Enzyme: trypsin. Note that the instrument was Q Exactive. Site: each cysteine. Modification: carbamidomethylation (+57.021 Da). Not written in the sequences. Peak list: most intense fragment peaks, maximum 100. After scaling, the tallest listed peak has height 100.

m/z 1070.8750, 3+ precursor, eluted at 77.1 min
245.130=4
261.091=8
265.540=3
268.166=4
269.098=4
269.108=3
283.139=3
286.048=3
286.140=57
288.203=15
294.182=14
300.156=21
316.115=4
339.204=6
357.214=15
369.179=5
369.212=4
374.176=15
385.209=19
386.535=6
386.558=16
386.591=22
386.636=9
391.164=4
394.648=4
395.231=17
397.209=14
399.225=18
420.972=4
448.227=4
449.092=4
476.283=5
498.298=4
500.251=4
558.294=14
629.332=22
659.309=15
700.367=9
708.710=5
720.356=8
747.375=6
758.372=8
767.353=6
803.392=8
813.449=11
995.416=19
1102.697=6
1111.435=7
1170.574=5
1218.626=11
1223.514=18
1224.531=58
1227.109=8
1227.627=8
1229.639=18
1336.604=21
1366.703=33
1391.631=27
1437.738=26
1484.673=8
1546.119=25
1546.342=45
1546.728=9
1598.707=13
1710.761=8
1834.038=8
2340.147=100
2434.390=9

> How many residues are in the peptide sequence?
29 residues long.

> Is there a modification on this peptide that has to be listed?
Nope.

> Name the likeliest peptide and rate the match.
{"VDAVIMELPVAESYQQAHSDLTLAAYTFK": 0.99}

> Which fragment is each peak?
internal PVA = 268.166, b3 = 286.140, y2 = 294.182, a4 = 357.214, internal IME = 374.176, b4 = 385.209, y3 = 395.231, internal PVAE = 397.209, internal DAVI = 399.225, b5 = 498.298, y4 = 558.294, b6 = 629.332, y6 = 700.367, b7 = 758.372, y7 = 813.449, y21^2 = 1170.574, y22-NH3^2 = 1218.626, y22^2 = 1227.109, y11 = 1229.639, y12 = 1366.703, y13 = 1437.738, y21 = 2340.147
Further peaks fit a co-eluting peptide: DALLENFILDCDEDTVTR, 2+, precursor 1070.00. Ions: b3 = 300.156, y4 = 476.283, y6 = 720.356, b7 = 803.392, y8 = 995.416, y10 = 1223.514, y11 = 1336.604